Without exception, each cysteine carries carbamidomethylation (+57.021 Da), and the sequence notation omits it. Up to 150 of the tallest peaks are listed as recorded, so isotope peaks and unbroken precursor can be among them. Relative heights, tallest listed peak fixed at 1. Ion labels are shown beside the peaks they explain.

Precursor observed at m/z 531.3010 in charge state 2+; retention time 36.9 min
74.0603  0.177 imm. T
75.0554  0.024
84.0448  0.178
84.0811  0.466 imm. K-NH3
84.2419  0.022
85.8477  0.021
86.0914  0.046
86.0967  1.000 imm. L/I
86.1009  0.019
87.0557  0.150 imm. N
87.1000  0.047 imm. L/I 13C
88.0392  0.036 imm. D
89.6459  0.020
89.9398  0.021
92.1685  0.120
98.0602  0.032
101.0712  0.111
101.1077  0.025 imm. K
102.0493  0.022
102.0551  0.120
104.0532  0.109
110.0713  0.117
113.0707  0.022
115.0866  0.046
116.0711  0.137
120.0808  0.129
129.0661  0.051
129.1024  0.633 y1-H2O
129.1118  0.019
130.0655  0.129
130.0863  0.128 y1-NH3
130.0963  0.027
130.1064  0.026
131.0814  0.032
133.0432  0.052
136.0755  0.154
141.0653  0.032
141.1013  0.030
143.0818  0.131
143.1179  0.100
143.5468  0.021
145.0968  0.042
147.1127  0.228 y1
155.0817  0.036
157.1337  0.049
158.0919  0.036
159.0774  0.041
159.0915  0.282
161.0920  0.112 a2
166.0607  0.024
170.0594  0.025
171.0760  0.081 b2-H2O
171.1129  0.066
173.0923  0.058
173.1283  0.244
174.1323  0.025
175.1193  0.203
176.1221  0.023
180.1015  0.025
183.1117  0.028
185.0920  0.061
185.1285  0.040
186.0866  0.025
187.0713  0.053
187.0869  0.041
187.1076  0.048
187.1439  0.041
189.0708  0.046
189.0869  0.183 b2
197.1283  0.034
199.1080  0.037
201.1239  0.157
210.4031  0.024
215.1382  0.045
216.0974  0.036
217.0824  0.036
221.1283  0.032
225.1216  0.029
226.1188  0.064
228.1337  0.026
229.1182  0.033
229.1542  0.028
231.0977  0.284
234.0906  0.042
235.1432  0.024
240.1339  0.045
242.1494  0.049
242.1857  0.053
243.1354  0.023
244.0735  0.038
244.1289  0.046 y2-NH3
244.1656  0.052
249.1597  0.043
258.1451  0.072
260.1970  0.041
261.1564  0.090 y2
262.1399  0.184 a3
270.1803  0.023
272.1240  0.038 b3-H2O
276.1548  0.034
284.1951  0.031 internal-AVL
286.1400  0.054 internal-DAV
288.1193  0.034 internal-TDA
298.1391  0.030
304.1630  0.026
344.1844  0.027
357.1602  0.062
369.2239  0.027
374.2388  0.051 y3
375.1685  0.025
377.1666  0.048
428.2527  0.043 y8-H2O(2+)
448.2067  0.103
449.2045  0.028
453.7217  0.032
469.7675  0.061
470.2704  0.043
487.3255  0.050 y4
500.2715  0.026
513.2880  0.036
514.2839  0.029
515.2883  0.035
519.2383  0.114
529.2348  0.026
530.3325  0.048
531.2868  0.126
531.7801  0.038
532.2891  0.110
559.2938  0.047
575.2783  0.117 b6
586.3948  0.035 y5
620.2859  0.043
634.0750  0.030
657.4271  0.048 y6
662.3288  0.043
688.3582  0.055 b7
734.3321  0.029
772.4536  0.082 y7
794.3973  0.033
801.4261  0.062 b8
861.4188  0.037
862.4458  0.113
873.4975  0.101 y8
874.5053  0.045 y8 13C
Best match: STTDAVLLNK, 99%
Molecular formula: C45H80N12O17; Precursor error: +10.4 ppm; Backbone bonds with an ion: 8 of 9; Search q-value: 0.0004; Protein: Inositol 1,4,5-trisphosphate-gated calcium channel ITPR1 (Itpr1, P11881); Neutral mass: 1060.587 Da; Cleavage: one end was not made by the enzyme; Residues the ladder does not order: S1-T2

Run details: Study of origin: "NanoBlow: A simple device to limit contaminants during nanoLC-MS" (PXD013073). Sampled organism(s): Mus musculus. Conditions of this sample: material: brain tryptic digest; dose: 100 ng peptide injected. The protease used was trypsin. MS2 spectra: HCD, acquired on Q Exactive.